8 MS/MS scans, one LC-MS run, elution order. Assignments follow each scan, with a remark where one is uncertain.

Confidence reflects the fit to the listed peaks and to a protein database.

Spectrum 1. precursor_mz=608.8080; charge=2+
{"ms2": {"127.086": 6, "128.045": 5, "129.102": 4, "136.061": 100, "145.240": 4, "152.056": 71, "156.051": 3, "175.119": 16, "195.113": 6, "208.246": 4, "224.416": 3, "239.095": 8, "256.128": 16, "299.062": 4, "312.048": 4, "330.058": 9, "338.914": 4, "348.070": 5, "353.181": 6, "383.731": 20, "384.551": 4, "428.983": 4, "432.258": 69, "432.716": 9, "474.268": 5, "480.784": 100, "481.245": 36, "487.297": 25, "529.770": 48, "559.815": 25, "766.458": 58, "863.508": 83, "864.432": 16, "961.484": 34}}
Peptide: TGPPPIS[+79.9663]PSKR (confident, 99%)
Modifications: phosphorylation on S7
Observed mass: 1215.601 Da
Labelled peaks: 175.12 = y1; 487.30 = y4; 864.43 = y7; 432.72 = y7^2; 961.48 = y8; 481.25 = y8^2; 529.77 = y9^2; 256.13 = b3; 353.18 = b4; 766.46 = y7-H3PO4; 383.73 = y7-H3PO4^2; 863.51 = y8-H3PO4; 432.26 = y8-H3PO4^2; 480.78 = y9-H3PO4^2; 559.82 = parent-H3PO4^2; 195.11 = int PP

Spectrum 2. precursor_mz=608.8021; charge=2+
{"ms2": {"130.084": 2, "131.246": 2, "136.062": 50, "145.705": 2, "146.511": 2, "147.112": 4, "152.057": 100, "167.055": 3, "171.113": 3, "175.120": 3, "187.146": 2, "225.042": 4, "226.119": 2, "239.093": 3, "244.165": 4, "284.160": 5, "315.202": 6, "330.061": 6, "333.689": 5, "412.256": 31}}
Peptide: TPQS[+79.9663]PTLPPAK (likely, 80%) or T[+79.9663]PQSPTLPPAK (unlikely, 10%)
Positional isomers that this scan does not fully resolve.
Observed mass: 1215.590 Da
Labelled peaks (top candidate): 147.11 = y1; 315.20 = y3; 412.26 = y4; 130.08 = y1-NH3; 171.11 = a2

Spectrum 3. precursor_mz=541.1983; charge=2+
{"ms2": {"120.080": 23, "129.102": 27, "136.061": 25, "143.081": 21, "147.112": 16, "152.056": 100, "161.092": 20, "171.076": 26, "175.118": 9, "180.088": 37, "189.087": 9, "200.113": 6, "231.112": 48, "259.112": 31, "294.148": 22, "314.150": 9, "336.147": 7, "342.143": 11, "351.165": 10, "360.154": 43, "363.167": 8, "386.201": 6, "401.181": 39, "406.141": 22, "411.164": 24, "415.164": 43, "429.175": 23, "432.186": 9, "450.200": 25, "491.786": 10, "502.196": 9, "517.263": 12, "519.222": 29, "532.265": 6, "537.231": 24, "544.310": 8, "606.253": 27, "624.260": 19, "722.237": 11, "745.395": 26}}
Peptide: [-17.0265]-QFTSSSS[+79.9663]M[+15.9949]K (probable, 90%) or [-17.0265]-QFTSSS[+79.9663]SM[+15.9949]K (unlikely, 5%)
Positional isomers that this scan does not fully resolve.
Modifications: cyclisation to pyroglutamate on the N-terminus, phosphorylation on S7 and oxidation on M8
Observed mass: 1080.382 Da
Labelled peaks (top candidate): 147.11 = y1; 294.15 = y2; 722.24 = y6; 360.15 = b3; 129.10 = y1-H2O; 363.17 = y3-H3PO4; 450.20 = y4-H3PO4; 537.23 = y5-H3PO4; 624.26 = y6-H3PO4; 342.14 = b3-H2O; 429.18 = b4-H2O; 231.11 = a2; 120.08 = Imm-F

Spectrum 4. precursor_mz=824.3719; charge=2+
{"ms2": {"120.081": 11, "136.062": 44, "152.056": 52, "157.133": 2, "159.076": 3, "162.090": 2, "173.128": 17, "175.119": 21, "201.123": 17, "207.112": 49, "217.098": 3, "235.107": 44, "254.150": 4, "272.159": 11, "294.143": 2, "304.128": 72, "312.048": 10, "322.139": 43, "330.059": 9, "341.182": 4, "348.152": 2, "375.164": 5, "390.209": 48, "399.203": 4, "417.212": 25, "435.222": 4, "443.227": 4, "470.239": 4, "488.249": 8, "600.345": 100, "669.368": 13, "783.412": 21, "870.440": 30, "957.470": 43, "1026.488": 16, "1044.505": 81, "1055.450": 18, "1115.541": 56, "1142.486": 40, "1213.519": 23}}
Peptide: SFSLASSSNS[+79.9663]PISQR (confident, 99%)
Modifications: phosphorylation on S10
Observed mass: 1646.729 Da
Labelled peaks: 175.12 = y1; 390.21 = y3; 600.35 = y5; 1055.45 = y9; 1142.49 = y10; 1213.52 = y11; 235.11 = b2; 322.14 = b3; 435.22 = b4; 669.37 = y6-H3PO4; 783.41 = y7-H3PO4; 870.44 = y8-H3PO4; 957.47 = y9-H3PO4; 1044.51 = y10-H3PO4; 1115.54 = y11-H3PO4; 217.10 = b2-H2O; 304.13 = b3-H2O; 417.21 = b4-H2O; 488.25 = b5-H2O; 207.11 = a2; 294.14 = a3; 159.08 = int AS; 173.13 = int SL-CO; 201.12 = int SL; 254.15 = int SLA-H2O; 272.16 = int SLA; 120.08 = Imm-F

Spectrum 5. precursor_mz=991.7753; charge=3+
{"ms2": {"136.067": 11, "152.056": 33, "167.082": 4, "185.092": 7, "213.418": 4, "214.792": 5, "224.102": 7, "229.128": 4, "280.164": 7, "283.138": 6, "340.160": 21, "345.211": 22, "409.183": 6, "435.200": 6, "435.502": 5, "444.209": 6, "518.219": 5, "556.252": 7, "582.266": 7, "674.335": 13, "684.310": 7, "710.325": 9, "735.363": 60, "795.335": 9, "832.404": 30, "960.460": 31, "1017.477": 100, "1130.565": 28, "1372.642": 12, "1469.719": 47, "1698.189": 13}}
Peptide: TS[+79.9663]PGQFGALGAC[+57.0215]YNPGGQLGGASAGAYHAR (possible, 55%) or T[+79.9663]SPGQFGALGAC[+57.0215]YNPGGQLGGASAGAYHAR (unlikely, 5%)
Positional isomers that this scan does not fully resolve.
Observed mass: 2972.304 Da
Labelled peaks (top candidate): 674.34 = y6; 832.40 = y8; 960.46 = y10; 1017.48 = y11; 1130.57 = y12; 1469.72 = y16; 735.36 = y16^2; 229.13 = y2-NH3; 283.14 = int PGQ; 340.16 = int PGGQ

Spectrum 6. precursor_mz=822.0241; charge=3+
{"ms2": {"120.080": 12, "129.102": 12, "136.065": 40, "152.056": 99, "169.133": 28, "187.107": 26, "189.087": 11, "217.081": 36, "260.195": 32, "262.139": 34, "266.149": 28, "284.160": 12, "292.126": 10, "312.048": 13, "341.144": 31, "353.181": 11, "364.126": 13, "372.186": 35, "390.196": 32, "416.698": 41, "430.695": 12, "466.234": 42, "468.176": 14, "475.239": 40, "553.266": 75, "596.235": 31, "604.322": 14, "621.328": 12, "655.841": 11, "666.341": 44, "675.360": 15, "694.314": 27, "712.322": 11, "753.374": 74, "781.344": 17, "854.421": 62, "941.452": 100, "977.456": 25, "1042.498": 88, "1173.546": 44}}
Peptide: QGSPDQVS[+79.9663]PVSEMTSTSLYQDK (probable, 85%) or QGSPDQVSPVS[+79.9663]EMTSTSLYQDK (unlikely, 10%)
Positional isomers that this scan does not fully resolve.
Modifications: phosphorylation on S8
Observed mass: 2463.050 Da
Labelled peaks (top candidate): 262.14 = y2; 390.20 = y3; 666.34 = y5; 753.37 = y6; 854.42 = y7; 941.45 = y8; 1042.50 = y9; 1173.55 = y10; 712.32 = b7; 129.10 = y1-H2O; 372.19 = y3-H2O; 694.31 = b7-H2O; 781.34 = b8-H3PO4; 977.46 = b10-H3PO4; 187.11 = int VS; 189.09 = int TS; 217.08 = int SE; 266.15 = int PVS-H2O; 284.16 = int PVS; 292.13 = int YQ; 341.14 = int PDQ; 364.13 = int VS[+79.9663]P

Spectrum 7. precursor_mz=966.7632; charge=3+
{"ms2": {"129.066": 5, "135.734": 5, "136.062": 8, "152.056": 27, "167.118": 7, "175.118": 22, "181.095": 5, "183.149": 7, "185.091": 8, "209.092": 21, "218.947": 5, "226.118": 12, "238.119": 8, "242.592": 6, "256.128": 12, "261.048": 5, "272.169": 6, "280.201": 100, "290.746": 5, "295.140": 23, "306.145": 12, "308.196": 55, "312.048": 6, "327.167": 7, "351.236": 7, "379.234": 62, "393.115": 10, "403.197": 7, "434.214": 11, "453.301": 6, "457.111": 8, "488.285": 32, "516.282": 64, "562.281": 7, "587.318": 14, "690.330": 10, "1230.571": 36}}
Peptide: [-17.0265]-QPPPLAPQS[+79.9663]PQGGVM[+15.9949]GGSNSNQQQQMR (unlikely, 35%) or [-17.0265]-QPPPLAPQSPQGGVM[+15.9949]GGSNS[+79.9663]NQQQQMR (unlikely, 30%) or [-17.0265]-QPPPLAPQSPQGGVM[+15.9949]GGS[+79.9663]NSNQQQQMR (unlikely, 20%)
Positional isomers that this scan does not fully resolve.
Observed mass: 2897.268 Da
Labelled peaks (top candidate): 175.12 = y1; 434.21 = y3; 562.28 = y4; 690.33 = y5; 209.09 = b2; 306.15 = b3; 403.20 = b4; 516.28 = b5; 587.32 = b6; 181.10 = a2; 488.29 = a5; 308.20 = int PPL; 379.23 = int PPLA; 393.12 = int PQS[+79.9663]

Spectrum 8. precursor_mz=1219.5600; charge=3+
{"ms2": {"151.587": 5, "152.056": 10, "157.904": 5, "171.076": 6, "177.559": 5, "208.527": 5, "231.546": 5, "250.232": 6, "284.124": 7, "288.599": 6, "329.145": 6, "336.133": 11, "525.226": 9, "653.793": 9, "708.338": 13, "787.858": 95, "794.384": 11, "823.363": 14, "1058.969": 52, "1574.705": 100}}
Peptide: unidentified
Observed mass: 3655.658 Da

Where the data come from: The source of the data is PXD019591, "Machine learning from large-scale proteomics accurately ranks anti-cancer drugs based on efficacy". Sampled organism(s): Homo sapiens. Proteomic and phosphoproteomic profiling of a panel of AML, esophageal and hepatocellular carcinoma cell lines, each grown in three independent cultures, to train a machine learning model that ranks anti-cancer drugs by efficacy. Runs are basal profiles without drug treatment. Experimental condition: material: cancer cell line. Digestion: trypsin. The data come from Q Exactive Plus.